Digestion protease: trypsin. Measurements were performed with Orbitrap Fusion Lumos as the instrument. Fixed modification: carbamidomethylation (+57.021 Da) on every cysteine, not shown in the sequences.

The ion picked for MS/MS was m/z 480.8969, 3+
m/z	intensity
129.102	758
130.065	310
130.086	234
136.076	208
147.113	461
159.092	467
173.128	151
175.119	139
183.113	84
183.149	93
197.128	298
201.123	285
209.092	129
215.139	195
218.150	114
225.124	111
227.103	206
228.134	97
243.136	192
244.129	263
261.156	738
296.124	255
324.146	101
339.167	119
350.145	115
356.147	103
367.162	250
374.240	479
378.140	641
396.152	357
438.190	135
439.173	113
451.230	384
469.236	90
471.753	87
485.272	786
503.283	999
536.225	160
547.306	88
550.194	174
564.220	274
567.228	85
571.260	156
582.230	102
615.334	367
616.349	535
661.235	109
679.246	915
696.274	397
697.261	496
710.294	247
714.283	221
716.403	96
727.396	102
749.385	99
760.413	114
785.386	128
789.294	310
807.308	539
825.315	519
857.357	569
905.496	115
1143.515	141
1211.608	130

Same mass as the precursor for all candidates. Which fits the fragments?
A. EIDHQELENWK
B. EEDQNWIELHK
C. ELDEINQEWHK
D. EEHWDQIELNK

Result: D, EEHWDQIELNK. Looking at matched b and y ions, we get 2 for A, 1 for B, 2 for C and 8 for D.

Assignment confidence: high
Ions assigned:
mz,ion
147.113,y1 +K
261.156,y2 +N
374.240,y3 +L
503.283,y4 +E
396.152,b3 +EEH
582.230,b4 +W
697.261,b5 +D
825.315,b6 +Q
129.102,y1-H2O
130.086,y1-NH3
244.129,y2-NH3
485.272,y4-H2O
243.136,y4-H2O^2+
727.396,y6-NH3
378.140,b3-H2O
564.220,b4-H2O
679.246,b5-H2O
807.308,b6-H2O
228.134,internal LN
324.146,internal HW
439.173,internal HWD
567.228,internal HWDQ
159.092,Imm-W